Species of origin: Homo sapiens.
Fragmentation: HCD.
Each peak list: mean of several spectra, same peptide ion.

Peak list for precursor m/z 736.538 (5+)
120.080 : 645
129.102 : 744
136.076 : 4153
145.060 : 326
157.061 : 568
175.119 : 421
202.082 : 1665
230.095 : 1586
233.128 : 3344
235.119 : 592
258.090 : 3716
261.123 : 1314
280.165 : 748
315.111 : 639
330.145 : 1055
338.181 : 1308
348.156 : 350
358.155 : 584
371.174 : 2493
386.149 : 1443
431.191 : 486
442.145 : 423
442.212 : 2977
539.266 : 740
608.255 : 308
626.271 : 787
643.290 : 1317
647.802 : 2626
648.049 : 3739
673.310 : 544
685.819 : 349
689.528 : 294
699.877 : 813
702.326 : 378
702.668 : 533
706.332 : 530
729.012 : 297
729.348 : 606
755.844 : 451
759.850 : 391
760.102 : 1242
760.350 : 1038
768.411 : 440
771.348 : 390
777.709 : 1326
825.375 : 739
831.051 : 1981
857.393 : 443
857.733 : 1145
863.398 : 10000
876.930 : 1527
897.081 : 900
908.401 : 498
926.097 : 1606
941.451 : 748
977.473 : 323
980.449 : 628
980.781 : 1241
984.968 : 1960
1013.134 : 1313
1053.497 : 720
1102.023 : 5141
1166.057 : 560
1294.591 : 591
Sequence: SNPC[Carbamidomethyl]LAPYSTPC[Carbamidomethyl]GAPHSEGC[Carbamidomethyl]HSSSQRPEVQKPR
Reliability: 99%
PTMs: carbamidomethylation on C4, carbamidomethylation on C12 and carbamidomethylation on C20 | Monoisotopic mass: 3677.6522 Da | Share of listed intensity explained: 72% | Residues whose order the peaks leave open: S1-N2, P3-A6, G13-A14, G19-C20, S22-P32
Peaks accounted for:
ion	m/z
y23+++	863.40
y19++	1102.02
immonium Y	136.08
internal-PC[Carbamidomethyl]	258.09
internal-PY-CO	233.13
internal-PC[Carbamidomethyl]LA	442.21
internal-PC[Carbamidomethyl]L	371.17
y22+++	831.05
y17++	984.97
b2	202.08
y25+++	926.10
internal-PC[Carbamidomethyl]-CO	230.10
y15++	876.93
internal-PC[Carbamidomethyl]GA	386.15
y21+++	777.71
b6	643.29
internal-PY	261.12
y26+++ isotope	980.78
internal-PYS-H2O	330.15
y24+++	897.08
y12++	699.88
y16++	941.45
internal-PC[Carbamidomethyl]LAP	539.27
y18++	1053.50
internal-PC[Carbamidomethyl]G	315.11
y26+++	980.45
internal-PH	235.12
y23++	1294.59
y21++	1166.06
y18+++	702.67
y13++	768.41
internal-GC[Carbamidomethyl]HS	442.15
y1	175.12
internal-PC[Carbamidomethyl]LAPY	702.33
internal-PYS	348.16